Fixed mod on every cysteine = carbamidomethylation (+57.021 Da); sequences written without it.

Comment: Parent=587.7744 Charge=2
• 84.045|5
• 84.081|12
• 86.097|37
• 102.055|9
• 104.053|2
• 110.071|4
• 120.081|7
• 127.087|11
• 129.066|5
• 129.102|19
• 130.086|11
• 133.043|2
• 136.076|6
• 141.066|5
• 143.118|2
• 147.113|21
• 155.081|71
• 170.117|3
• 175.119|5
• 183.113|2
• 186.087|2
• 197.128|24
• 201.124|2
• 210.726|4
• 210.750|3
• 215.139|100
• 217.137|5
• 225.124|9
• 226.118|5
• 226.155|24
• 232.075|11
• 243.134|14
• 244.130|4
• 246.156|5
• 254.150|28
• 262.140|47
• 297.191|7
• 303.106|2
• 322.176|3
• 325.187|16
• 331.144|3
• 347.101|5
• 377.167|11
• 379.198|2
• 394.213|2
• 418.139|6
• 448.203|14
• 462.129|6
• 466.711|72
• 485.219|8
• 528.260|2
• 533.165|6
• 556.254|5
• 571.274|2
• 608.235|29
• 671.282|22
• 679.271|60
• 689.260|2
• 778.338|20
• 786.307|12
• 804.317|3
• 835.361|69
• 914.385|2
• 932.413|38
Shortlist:
#1 ELPGVACADDK, 0.99
Modified residues: only the fixed ones
Intensity explained: 81%
Backbone bonds with an ion: 9 of 10
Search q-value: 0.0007
Measured neutral mass: 1173.534 Da
Order taken from the database: E1-L2
Assignments: 84.045 = imm. E-H2O, 84.081 = imm. K-NH3, 86.097 = imm. L/I, 102.055 = a1, 127.087 = int(PG-CO), 129.102 = y1-H2O, 130.086 = y1-NH3, 133.043 = imm. C(cam), 147.113 = y1, 155.081 = int(PG), 215.139 = a2, 225.124 = b2-H2O, 232.075 = int(AC), 243.134 = b2, 244.130 = y2-H2O, 254.150 = int(PGV), 262.140 = y2, 322.176 = b3-H2O, 325.187 = int(PGVA), 331.144 = int(VAC), 347.101 = int(CAD), 377.167 = y3, 379.198 = b4-H2O, 418.139 = int(ACAD), 448.203 = y4, 462.129 = int(CADD), 466.711 = y9²⁺, 485.219 = int(PGVAC), 556.254 = int(PGVACA), 608.235 = y5, 679.271 = y6, 778.338 = y7, 835.361 = y8, 932.413 = y9

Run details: Recorded for this sample: organism: human gut metagenome; material: feces. Digestion of the proteins employed trypsin. Run on Q Exactive HF.